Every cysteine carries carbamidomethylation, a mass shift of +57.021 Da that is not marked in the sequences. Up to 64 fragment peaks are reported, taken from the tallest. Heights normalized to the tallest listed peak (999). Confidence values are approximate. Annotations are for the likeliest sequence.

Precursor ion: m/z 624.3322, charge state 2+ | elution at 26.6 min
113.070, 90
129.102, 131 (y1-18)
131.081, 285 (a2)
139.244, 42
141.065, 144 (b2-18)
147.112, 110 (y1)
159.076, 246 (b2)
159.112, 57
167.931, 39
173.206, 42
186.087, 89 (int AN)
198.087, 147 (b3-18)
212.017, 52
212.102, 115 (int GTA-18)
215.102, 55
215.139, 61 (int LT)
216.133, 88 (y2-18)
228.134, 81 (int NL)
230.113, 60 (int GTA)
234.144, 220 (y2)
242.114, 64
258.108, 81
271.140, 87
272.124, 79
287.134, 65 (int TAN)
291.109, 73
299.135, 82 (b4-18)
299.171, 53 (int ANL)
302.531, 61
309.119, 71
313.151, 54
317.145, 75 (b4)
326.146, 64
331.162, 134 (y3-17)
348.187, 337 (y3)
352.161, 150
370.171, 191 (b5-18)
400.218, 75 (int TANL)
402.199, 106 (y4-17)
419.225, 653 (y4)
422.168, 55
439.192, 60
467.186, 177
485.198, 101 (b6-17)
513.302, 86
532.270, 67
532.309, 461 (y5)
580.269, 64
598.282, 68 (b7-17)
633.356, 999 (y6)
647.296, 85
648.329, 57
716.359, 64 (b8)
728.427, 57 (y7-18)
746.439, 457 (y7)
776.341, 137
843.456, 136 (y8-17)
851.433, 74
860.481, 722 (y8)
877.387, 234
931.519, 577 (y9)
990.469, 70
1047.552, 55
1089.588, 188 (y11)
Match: GTGTANLTIANSK
Confidence: 99%
Formula: C51H90N16O20
Calculated monoisotopic mass: 1246.6517 Da
Mass error: -1.5 ppm
Intensity explained: 76%
Bond coverage: 10 of 12
Cleavage: one end was not made by the enzyme
Order not fixed by the main ion series: G1-T2, G3-T4

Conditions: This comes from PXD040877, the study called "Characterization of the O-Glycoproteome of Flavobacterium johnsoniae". Species: Flavobacterium johnsoniae UW101. Experimental condition: strain: UW101; extract: SDS-PAGE gel bands, trypsin digest. The digest was prepared with trypsin. Mass spectrometer used: Orbitrap Fusion Lumos.